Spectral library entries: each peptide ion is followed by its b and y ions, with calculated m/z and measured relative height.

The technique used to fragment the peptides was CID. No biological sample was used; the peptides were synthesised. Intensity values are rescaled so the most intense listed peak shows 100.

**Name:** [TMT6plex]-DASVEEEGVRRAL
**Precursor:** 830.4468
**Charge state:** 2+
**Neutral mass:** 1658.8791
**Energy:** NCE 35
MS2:
  (345.197, 7%) b1
  (359.240, 3%) y3
  (400.741, 3%) y7^2
  (416.234, 2%) b2
  (465.262, 2%) y8^2
  (503.266, 3%) b3
  (529.783, 1%) y9^2
  (602.335, 13%) b4
  (651.330, 2%) b10^2
  (658.352, 100%) y12^2
  (671.431, 10%) y6
  (729.381, 9%) b11^2
  (731.377, 13%) b5
  (764.899, 11%) b12^2
  (800.474, 34%) y7
  (860.420, 10%) b6
  (929.516, 8%) y8
  (989.462, 10%) b7
  (1058.559, 1%) y9
  (1145.552, 1%) b9
  (1244.659, 1%) y11
  (1301.653, 2%) b10
  (1315.696, 4%) y12

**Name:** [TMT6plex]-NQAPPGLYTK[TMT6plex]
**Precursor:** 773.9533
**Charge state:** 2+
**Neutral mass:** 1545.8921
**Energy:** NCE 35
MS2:
  (344.213, 11%) b1
  (376.276, 8%) y1
  (454.276, 2%) y6^2
  (472.272, 38%) b2
  (477.323, 7%) y2
  (502.803, 11%) y7^2
  (543.309, 68%) b3
  (640.387, 16%) y3
  (753.471, 2%) y4
  (794.436, 1%) b6
  (810.492, 7%) y5
  (907.545, 17%) y6
  (1004.598, 100%) y7
  (1070.583, 4%) b8
  (1075.635, 14%) y8
  (1171.631, 4%) b9
  (1203.693, 3%) y9

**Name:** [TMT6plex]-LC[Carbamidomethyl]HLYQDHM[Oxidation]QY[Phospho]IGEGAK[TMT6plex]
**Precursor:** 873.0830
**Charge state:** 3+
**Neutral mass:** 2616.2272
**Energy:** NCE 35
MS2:
  (343.254, 2%) b1
  (345.703, 1%) y5^2
  (376.276, 14%) y1
  (377.218, 4%) b4^2
  (447.313, 3%) y2
  (458.749, 2%) b5^2
  (503.285, 3%) b2
  (504.334, 13%) y3
  (522.779, 2%) b6^2
  (580.292, 5%) b7^2
  (633.377, 6%) y4
  (640.344, 5%) b3
  (648.821, 12%) b8^2
  (661.307, 2%) y9^2
  (690.398, 36%) y5
  (722.339, 9%) b9^2
  (729.836, 15%) y10^2
  (753.428, 9%) b4
  (786.368, 10%) b10^2
  (787.350, 6%) y11^2
  (803.482, 18%) y6
  (851.379, 100%) y12^2
  (907.883, 16%) b11^2
  (916.491, 10%) b5
  (932.911, 7%) y13^2
  (964.425, 10%) b12^2
  (989.453, 4%) y14^2
  (992.936, 5%) b13^2
  (1044.550, 8%) b6
  (1046.512, 8%) y7
  (1057.457, 13%) b14^2
  (1085.968, 4%) b15^2
  (1121.487, 8%) b16^2
  (1159.577, 21%) b7
  (1174.571, 1%) y8
  (1296.636, 4%) b8
  (1321.606, 3%) y9

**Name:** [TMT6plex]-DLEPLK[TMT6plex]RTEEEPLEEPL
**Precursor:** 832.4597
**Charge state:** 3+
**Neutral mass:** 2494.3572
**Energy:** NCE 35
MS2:
  (345.197, 3%) b1
  (587.324, 7%) b3
  (600.324, 5%) y5
  (655.913, 2%) b7^2
  (697.377, 3%) y6
  (770.959, 7%) b9^2
  (835.480, 6%) b10^2
  (900.001, 24%) b11^2
  (948.528, 3%) b12^2
  (955.462, 6%) y8
  (1005.070, 13%) b13^2
  (1069.591, 26%) b14^2
  (1076.091, 4%) y16^2
  (1134.112, 100%) b15^2

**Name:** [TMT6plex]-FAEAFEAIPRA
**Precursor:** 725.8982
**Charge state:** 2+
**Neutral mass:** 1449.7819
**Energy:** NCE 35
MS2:
  (343.209, 20%) y3
  (377.239, 29%) b1
  (448.276, 21%) b2
  (456.293, 18%) y4
  (527.330, 100%) y5
  (577.318, 59%) b3
  (648.355, 38%) b4
  (656.373, 12%) y6
  (681.374, 45%) b10^2
  (795.424, 29%) b5
  (803.441, 24%) y7
  (874.478, 64%) y8
  (924.466, 95%) b6
  (995.504, 73%) b7
  (1003.521, 31%) y9
  (1074.558, 56%) y10
  (1108.588, 64%) b8